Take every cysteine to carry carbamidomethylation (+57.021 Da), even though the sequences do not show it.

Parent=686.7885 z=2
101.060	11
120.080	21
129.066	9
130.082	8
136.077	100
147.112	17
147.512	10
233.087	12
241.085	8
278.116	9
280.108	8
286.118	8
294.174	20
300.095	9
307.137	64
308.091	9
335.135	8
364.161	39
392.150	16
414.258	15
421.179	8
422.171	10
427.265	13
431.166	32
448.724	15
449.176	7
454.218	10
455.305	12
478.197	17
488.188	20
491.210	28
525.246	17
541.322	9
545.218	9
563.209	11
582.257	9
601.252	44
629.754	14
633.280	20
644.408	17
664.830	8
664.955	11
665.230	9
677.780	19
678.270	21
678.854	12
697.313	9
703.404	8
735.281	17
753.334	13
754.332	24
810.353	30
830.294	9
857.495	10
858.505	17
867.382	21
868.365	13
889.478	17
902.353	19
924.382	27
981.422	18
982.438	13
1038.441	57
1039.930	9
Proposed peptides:
1. GGGYGGGGGGGGGACFK - secure
Chemical formula: C56H81N19O20S; Theoretical neutral mass: 1371.5626 Da; Mass error: -0.1 ppm; Explained intensity: 58%; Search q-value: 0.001; Protein: Glycine-rich protein 2b (L484_024979, W9QKF3); Precursor neutral mass: 1371.562 Da
Peak annotations:
imm Y: 136.08
a4: 307.14
y13: 1038.44
y14++: 601.25
a5: 364.16
b6-H2O: 431.17
y9: 810.35
y12++: 491.21
y11: 924.38
y10: 867.38
imm F: 120.08
parent-NH3++: 678.27
b7-H2O: 488.19
parent-H2O++: 677.78
y12: 981.42
y1: 147.11
y4: 525.25
b5: 392.15
y8: 753.33
y3: 454.22
int GA: 129.07
b8-H2O: 545.22
b4: 335.14
a6: 421.18
b6: 449.18

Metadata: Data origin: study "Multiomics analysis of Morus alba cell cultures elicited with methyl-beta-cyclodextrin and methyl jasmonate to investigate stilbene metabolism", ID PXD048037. The sample is from Morus alba. Proteolytic enzyme: trypsin. MS/MS on 6550 iFunnel Q-TOF LC/MS, fragmentation by CID.